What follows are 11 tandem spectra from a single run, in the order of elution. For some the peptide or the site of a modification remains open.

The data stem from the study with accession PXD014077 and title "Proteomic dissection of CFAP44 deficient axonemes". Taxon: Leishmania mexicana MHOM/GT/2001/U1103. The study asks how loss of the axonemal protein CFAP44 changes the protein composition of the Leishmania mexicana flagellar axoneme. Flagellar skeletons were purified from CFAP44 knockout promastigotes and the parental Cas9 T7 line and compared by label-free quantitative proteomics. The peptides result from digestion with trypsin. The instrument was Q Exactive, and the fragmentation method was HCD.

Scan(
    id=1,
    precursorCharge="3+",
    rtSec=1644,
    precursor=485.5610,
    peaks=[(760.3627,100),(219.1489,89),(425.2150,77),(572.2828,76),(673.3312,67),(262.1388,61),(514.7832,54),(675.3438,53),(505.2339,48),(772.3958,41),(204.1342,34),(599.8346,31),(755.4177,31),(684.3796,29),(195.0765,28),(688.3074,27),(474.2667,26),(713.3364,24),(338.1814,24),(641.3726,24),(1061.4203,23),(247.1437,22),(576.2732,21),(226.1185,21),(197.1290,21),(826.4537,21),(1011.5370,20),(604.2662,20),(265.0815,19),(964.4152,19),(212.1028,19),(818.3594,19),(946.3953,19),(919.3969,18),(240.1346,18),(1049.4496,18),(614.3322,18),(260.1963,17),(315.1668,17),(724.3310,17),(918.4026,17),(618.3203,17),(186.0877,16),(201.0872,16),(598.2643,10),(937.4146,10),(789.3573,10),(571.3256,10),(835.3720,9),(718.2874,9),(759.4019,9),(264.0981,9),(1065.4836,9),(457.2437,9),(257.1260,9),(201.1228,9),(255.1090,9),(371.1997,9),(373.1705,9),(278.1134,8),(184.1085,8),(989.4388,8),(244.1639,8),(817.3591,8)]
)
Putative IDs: none found
Neutral mass: 1453.661 Da

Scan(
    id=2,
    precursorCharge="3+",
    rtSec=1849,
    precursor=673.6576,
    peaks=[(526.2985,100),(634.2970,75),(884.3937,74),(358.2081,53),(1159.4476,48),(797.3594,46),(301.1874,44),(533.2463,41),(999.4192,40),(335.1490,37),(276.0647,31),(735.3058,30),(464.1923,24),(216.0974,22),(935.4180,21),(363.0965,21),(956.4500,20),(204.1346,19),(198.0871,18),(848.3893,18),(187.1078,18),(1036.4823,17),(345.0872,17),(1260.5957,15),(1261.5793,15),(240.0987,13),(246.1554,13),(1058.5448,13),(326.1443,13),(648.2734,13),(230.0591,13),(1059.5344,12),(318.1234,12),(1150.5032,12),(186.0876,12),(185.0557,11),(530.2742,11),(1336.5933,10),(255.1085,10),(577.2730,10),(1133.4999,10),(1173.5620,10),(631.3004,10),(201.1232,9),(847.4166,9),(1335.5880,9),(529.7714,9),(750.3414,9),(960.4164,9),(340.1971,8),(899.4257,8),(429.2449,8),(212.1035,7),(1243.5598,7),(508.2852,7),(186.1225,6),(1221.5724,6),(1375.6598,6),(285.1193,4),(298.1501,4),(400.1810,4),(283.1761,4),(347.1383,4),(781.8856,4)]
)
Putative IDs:
  GTGGANTSLSN(+0.98)GRFGDPAGPGK [0.90]
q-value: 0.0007
Neutral mass: 2017.951 Da
Assigned peaks:
int GGA: 186.0876
y2-H2O: 186.1225
y2-NH3: 187.1078
b3-H2O: 198.0871
y2: 204.1346
int GPG: 212.1035
b3: 216.0974
b4-H2O: 255.1085
y3-H2O: 283.1761
y3: 301.1874
b5-H2O: 326.1443
y4-H2O: 340.1971
y4: 358.2081
y5: 429.2449
y6: 526.2985
y11^2+: 529.7714
y11^2+ isotope: 530.2742
y11: 1058.5448
y12: 1173.5620
y13-NH3: 1243.5598
y13: 1260.5957

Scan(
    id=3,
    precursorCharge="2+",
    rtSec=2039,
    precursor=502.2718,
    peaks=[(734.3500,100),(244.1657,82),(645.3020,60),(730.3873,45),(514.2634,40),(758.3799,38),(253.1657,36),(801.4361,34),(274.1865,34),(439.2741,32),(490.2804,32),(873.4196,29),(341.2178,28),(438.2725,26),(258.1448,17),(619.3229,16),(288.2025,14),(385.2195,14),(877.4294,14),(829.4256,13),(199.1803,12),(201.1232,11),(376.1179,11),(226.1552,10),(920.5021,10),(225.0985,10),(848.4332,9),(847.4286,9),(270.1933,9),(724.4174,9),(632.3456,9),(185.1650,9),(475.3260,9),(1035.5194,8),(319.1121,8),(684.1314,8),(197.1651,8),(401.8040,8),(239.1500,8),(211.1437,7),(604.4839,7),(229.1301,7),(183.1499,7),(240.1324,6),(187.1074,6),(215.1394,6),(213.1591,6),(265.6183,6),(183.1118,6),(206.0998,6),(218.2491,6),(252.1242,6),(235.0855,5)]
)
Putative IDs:
  LRDEMLAR [0.99]
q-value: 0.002
Neutral mass: 1002.529 Da
Assigned peaks:
y2-NH3: 229.1301
b2-NH3: 253.1657
b2: 270.1933
int DEM: 376.1179
b3: 385.2195
y4: 490.2804
b4: 514.2634
y5: 619.3229
b5: 645.3020
a6: 730.3873
y6: 734.3500
b6: 758.3799
b7: 829.4256
y7-NH3: 873.4196

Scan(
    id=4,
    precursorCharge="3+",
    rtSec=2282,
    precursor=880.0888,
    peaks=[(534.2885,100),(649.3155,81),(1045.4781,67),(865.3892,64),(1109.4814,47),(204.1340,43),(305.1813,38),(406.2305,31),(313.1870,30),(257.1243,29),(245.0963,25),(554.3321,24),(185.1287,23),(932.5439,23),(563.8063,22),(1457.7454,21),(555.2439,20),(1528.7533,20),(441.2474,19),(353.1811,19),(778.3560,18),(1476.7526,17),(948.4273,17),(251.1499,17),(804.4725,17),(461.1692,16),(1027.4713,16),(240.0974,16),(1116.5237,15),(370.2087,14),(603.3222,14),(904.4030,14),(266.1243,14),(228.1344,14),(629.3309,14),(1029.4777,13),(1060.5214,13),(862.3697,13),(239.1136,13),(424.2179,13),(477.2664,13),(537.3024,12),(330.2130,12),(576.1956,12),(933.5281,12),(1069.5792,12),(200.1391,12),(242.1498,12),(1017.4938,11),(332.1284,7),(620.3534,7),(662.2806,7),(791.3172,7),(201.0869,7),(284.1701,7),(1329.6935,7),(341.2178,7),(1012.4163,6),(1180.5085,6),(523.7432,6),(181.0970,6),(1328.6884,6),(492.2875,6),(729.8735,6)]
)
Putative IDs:
  ALQQLLHQHGMAEAPM(+15.99)SEN(+0.98)GATTGK selected as M+1 [0.90]
Neutral mass: 2637.245 Da (M+1 peak)
Assigned peaks:
b2: 185.1287
int AE: 201.0869
y2: 204.1340
int LQ: 242.1498
int PM(+15.99): 245.0963
int LH: 251.1499
int QQ: 257.1243
int HQ: 266.1243
y3: 305.1813
b3: 313.1870
int MAE: 332.1284
int LQQ: 370.2087
y4: 406.2305
b4-NH3: 424.2179
b4: 441.2474
int PM(+15.99)SE: 461.1692
y5: 477.2664
y6: 534.2885
b5-NH3: 537.3024
b5: 554.3321
y11^2+: 555.2439
b10^2+: 563.8063
int PM(+15.99)SEN(+0.98): 576.1956
b11^2+: 629.3309
y7: 649.3155
y8: 778.3560
b7: 804.4725
y9: 865.3892
b8: 932.5439
y10-CH4SO: 948.4273
y10: 1012.4163
y11-CH4SO: 1045.4781
b9: 1069.5792
y11: 1109.4814
b21^2+: 1116.5237
y12: 1180.5085
b12: 1328.6884
b12 isotope: 1329.6935
b13: 1457.7454
b14: 1528.7533

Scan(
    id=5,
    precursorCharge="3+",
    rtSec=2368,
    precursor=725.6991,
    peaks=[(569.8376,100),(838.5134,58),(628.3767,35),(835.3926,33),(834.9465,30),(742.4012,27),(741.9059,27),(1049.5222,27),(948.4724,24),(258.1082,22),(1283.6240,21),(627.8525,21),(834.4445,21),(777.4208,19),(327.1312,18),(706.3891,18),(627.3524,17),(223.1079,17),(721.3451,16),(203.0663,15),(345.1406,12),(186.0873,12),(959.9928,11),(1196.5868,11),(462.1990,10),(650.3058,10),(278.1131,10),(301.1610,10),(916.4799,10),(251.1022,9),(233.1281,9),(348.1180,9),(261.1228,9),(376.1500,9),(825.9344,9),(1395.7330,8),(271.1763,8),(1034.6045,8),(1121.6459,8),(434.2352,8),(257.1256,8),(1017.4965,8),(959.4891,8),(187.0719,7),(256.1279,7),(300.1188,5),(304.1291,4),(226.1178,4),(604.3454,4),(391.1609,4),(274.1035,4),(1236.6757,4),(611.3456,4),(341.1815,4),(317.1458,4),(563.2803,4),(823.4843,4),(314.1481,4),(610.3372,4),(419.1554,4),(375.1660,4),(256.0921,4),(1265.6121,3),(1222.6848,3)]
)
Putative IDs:
  AADSYNAAGTN(+0.98)SGRPLPGSVLR [0.90]
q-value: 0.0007
Neutral mass: 2174.075 Da
Assigned peaks:
int NA: 186.0873
int AD: 187.0719
int DS: 203.0663
int SY-CO: 223.1079
int SY: 251.1022
int ADS-H2O: 256.0921
int NAA: 257.1256
b3: 258.1082
y2-NH3: 271.1763
int ADS: 274.1035
int YN: 278.1131
int SGR: 301.1610
int NAAG: 314.1481
a4: 317.1458
b4-H2O: 327.1312
int PGSV: 341.1815
b4: 345.1406
y11^2+: 569.8376
y6-NH3: 611.3456
y12^2+: 627.3524
y12^2+ isotope: 627.8525
y6: 628.3767
y14^2+: 706.3891
y15^2+: 741.9059
y15^2+ isotope: 742.4012
y16^2+: 777.4208
y17-NH3^2+: 825.9344
y17^2+: 834.4445
y17^2+ isotope: 834.9465
y8: 838.5134
y19^2+: 959.4891
y19^2+ isotope: 959.9928
y10-NH3: 1034.6045
y11-NH3: 1121.6459
y12-NH3: 1236.6757

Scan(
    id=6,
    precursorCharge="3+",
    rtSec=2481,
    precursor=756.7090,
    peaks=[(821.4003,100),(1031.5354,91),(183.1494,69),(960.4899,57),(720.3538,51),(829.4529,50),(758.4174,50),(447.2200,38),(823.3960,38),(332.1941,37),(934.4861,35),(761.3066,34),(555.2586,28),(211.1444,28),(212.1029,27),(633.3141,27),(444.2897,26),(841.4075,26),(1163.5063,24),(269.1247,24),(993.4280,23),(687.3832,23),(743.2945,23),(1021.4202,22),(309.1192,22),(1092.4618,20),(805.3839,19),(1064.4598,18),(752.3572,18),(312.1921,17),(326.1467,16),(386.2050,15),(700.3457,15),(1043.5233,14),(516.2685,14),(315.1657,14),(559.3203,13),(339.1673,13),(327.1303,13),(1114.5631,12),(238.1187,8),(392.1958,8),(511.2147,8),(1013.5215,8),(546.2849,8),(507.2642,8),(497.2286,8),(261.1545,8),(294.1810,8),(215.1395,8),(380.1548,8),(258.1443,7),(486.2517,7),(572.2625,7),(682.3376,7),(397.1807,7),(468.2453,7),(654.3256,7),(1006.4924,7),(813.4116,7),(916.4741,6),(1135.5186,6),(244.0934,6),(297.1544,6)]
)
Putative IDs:
  AN(+0.98)GGLTGPTAPNGGAPLTSSVDGQK [0.85]
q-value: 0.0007
Neutral mass: 2267.105 Da
Assigned peaks:
b3: 244.0934
y2-NH3: 258.1443
int PNG: 269.1247
int PLT-H2O: 294.1810
int PLT: 312.1921
y3-NH3: 315.1657
int PNGG: 326.1467
y3: 332.1941
int PNGGA: 397.1807
y4: 447.2200
b6-H2O: 497.2286
y10-H2O^2+: 507.2642
y10^2+: 516.2685
y5: 546.2849
b7: 572.2625
y6: 633.3141
y7: 720.3538
b9-H2O: 752.3572
a10: 813.4116
y8: 821.4003
b10-H2O: 823.3960
b10: 841.4075
y9-H2O: 916.4741
y9: 934.4861
y10-H2O: 1013.5215
y10: 1031.5354

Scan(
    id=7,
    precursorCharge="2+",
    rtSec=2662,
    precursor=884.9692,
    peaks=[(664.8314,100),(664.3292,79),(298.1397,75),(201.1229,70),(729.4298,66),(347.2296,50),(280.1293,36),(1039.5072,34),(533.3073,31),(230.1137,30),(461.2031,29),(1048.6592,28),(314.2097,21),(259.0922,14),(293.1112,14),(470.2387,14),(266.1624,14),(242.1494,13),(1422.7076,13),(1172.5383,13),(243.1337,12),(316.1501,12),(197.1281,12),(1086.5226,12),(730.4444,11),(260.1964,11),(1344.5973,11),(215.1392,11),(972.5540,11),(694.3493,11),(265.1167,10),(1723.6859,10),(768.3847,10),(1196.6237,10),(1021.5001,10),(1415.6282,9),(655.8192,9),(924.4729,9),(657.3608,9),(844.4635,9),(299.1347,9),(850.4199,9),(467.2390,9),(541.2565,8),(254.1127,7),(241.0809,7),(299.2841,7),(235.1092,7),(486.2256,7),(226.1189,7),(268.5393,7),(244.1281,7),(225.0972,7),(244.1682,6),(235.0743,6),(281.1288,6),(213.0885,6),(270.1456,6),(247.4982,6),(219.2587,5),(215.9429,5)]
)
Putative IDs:
  SLIEESHKDPVWSLK selected as M+1 [0.99]
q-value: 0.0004
Neutral mass: 1767.924 Da (M+1 peak)
Assigned peaks:
b2: 201.1229
y2: 260.1964
b3: 314.2097
y3: 347.2296
int PVWS: 470.2387
y4: 533.3073
y6: 729.4298
y7: 844.4635
b8: 924.4729
y8: 972.5540
b9-H2O: 1021.5001
b9: 1039.5072

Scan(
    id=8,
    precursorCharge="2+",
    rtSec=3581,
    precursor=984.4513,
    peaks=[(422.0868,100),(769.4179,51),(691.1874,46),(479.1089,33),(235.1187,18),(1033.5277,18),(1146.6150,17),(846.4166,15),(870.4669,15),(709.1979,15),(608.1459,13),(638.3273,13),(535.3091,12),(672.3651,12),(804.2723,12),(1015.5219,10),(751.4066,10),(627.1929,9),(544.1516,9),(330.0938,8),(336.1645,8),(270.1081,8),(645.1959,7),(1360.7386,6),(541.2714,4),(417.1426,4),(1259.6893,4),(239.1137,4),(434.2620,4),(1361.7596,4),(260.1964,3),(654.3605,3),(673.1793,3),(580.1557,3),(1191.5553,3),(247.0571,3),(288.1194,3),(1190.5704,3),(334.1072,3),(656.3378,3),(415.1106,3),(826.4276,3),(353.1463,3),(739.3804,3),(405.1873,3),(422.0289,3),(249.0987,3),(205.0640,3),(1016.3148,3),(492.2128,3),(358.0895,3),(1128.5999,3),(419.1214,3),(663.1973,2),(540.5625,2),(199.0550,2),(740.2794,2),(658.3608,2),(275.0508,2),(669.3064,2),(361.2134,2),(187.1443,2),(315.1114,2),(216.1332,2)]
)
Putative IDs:
  C(+39.99)MM(+15.99)GETLLYTPHTSSKL [0.70]
Neutral mass: 1966.888 Da
Assigned peaks:
int M(+15.99)G: 205.0640
int SK: 216.1332
int PH: 235.1187
int HT: 239.1137
a2: 247.0571
y2: 260.1964
int GET-H2O: 270.1081
b2: 275.0508
int GET: 288.1194
int M(+15.99)GE: 334.1072
int TPH: 336.1645
b3-CH4SO: 358.0895
b4-CH4SO: 415.1106
b3: 422.0868
y4: 434.2620
b4: 479.1089
y5: 535.3091
b5-CH4SO: 544.1516
a5: 580.1557
b5: 608.1459
int PHTSSK: 638.3273
b6-CH4SO: 645.1959
y6-H2O: 654.3605
y6: 672.3651
b6-H2O: 691.1874
b6: 709.1979
y7-H2O: 751.4066
y7: 769.4179
b7-H2O: 804.2723
y8: 870.4669
y9-H2O: 1015.5219
y9: 1033.5277
y10-H2O: 1128.5999
y10: 1146.6150
y11: 1259.6893
y12: 1360.7386

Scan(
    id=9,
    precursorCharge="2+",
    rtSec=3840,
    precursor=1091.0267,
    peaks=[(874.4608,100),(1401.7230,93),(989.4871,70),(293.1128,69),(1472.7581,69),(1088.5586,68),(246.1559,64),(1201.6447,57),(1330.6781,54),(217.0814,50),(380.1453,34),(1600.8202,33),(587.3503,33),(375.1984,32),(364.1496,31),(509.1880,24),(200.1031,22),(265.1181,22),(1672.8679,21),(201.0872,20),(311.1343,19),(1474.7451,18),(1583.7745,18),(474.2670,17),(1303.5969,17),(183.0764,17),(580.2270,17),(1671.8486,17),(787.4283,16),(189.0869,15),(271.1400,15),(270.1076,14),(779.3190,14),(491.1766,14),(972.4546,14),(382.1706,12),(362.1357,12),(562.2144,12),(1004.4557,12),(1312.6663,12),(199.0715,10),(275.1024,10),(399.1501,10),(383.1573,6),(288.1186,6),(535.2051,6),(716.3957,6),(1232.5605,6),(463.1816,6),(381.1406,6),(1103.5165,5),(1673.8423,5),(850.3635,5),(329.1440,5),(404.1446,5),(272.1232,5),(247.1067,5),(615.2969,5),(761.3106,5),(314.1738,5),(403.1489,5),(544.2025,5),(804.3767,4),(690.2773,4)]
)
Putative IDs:
  SEYEAQAAELVDSAELVEAR selected as M+1 [0.99]
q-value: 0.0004
Neutral mass: 2180.039 Da (M+1 peak)
Assigned peaks:
int EA-H2O: 183.0764
a2: 189.0869
b2-H2O: 199.0715
int AQ: 200.1031
int EA: 201.0872
b2: 217.0814
y2: 246.1559
int EY-CO: 265.1181
int SAE-H2O: 270.1076
int AQA: 271.1400
int AAE: 272.1232
int EY-H2O: 275.1024
int SAE: 288.1186
int EY: 293.1128
int EAQ-H2O: 311.1343
int EAQ: 329.1440
b3-H2O: 362.1357
int YEA: 364.1496
y3: 375.1984
b3: 380.1453
int DSAE: 403.1489
y4: 474.2670
b4-H2O: 491.1766
b4: 509.1880
b5-H2O: 562.2144
b5: 580.2270
y5: 587.3503
b6-H2O: 690.2773
y6: 716.3957
b7-H2O: 761.3106
b7: 779.3190
y7: 787.4283
b8: 850.3635
y8: 874.4608
y9-NH3: 972.4546
y9: 989.4871
y10: 1088.5586
y11: 1201.6447
y12-H2O: 1312.6663
y12: 1330.6781
y13: 1401.7230
y14: 1472.7581
y15-NH3: 1583.7745
y15: 1600.8202
y16: 1671.8486

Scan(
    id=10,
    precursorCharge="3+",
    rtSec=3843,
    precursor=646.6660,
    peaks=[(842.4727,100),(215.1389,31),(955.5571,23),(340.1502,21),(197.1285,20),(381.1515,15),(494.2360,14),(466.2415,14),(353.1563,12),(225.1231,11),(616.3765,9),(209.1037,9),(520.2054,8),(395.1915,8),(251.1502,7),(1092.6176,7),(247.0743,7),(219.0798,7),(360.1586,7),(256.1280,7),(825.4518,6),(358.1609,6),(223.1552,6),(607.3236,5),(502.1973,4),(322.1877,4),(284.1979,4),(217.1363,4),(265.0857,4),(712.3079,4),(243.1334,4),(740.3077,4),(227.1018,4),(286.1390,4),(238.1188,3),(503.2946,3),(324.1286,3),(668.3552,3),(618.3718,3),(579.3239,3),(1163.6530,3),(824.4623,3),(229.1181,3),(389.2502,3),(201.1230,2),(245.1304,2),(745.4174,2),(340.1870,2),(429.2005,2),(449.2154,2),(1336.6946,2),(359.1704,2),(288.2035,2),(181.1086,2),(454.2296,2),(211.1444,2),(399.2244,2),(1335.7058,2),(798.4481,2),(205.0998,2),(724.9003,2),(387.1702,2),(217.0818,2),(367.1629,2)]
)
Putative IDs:
  EIDMLGDAHLPELNTLR selected as M+1 [0.99]
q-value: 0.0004
Neutral mass: 1936.976 Da (M+1 peak)
Assigned peaks:
int AH-CO: 181.1086
int ID-CO: 201.1230
int AH: 209.1037
int LP: 211.1444
a2: 215.1389
int ML-CO: 217.1363
int DM-CO: 219.0798
int HL-CO: 223.1552
b2-H2O: 225.1231
int PE: 227.1018
int ID: 229.1181
b2: 243.1334
int ML: 245.1304
int DM: 247.0743
int HL: 251.1502
int LGD: 286.1390
y2: 288.2035
int AHL: 322.1877
int DAH: 324.1286
b3-H2O: 340.1502
int LPE: 340.1870
b3: 358.1609
int IDM: 360.1586
int GDAH: 381.1515
y3: 389.2502
int PELN: 454.2296
y4: 503.2946
y5: 616.3765
y12^2+: 668.3552
y13^2+: 724.9003
y6: 745.4174
y7-H2O: 824.4623
y7-NH3: 825.4518
y7: 842.4727
y8: 955.5571
y9: 1092.6176
y10: 1163.6530
y12: 1335.7058

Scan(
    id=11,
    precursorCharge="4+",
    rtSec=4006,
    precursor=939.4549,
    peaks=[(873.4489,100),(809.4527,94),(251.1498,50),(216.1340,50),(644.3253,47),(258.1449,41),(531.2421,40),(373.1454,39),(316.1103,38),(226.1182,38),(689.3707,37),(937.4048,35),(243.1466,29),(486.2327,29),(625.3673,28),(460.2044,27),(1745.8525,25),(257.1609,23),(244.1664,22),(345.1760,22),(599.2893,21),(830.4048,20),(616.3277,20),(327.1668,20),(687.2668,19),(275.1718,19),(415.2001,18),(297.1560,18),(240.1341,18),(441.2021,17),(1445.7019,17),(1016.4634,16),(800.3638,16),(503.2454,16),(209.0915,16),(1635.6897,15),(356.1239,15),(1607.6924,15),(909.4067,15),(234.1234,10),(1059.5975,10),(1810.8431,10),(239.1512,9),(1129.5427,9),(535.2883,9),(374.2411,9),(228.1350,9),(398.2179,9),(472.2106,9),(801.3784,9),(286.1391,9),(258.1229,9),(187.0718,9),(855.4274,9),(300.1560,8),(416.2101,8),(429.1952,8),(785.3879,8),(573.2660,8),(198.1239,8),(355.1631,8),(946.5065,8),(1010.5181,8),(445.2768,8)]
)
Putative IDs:
  SKEDAIWGEISVEWANKPLDDMDLHPSPM(+15.99)AVQK selected as M+2 [0.75]
  SKEDAIWGEISVEWAN(+0.98)KPLDDMDLHPSPM(+15.99)AVQK selected as M+1 [0.10]
The 1 Da shift has two readings: isotope or deamidation.
Neutral mass: 3753.790 Da (M+2 peak)
Assigned peaks (top candidate):
b2-H2O: 198.1239
b2: 216.1340
y2-H2O: 257.1609
y2-NH3: 258.1449
y2: 275.1718
int DAI: 300.1560
b3-H2O: 327.1668
b3: 345.1760
y3: 374.2411
int VEW: 415.2001
int EDAI: 429.1952
y4: 445.2768
b4: 460.2044
int DAIW: 486.2327
a5: 503.2454
b5: 531.2421
int PSPM(+15.99)AV: 599.2893
a6: 616.3277
y6-CH4SO: 625.3673
b6: 644.3253
int PLDDMD: 687.2668
y6: 689.3707
y14^2+: 800.3638
y8-CH4SO: 809.4527
b7: 830.4048
y8: 873.4489
y9-CH4SO: 946.5065
y9: 1010.5181
b9: 1016.4634
y10-CH4SO: 1059.5975
b10: 1129.5427
y16-CH4SO: 1745.8525